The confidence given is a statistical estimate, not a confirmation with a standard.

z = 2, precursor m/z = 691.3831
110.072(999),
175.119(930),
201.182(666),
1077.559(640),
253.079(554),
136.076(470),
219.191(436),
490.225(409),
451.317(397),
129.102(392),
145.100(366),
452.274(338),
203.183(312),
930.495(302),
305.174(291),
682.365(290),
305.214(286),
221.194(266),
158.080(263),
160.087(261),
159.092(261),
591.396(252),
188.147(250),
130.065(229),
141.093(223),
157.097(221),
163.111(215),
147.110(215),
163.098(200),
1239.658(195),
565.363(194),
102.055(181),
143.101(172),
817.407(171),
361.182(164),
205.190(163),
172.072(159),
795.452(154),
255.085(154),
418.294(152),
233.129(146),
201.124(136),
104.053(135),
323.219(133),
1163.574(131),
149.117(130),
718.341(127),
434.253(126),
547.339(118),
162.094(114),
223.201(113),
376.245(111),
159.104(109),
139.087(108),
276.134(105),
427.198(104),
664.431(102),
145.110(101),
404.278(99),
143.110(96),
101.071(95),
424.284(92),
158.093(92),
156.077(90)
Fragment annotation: y1 = 175.119, y3 = 361.182, y4 = 490.225, y6 = 718.341, y7 = 817.407, y8 = 930.495, b1 = 452.274, b2 = 565.363, b3 = 664.431, y1-NH3 = 158.093, a1 = 424.284, imm(E) = 102.055, cleaved tag = 305.214
Peptide: [iTRAQ8plex]-FLVLDEADR (prob. 0.99)
Chemical formula: C55[13C]7H100N15[15N]O19
Bond coverage: 6 of 8
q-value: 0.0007
Precursor neutral mass: 1380.752 Da
Order taken from the database: L4-D5, A7-D8

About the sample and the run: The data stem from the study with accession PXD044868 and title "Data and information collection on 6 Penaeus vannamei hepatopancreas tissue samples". The sample was sourced from Penaeus vannamei. For digestion, trypsin was used. The spectra were recorded on Q Exactive HF.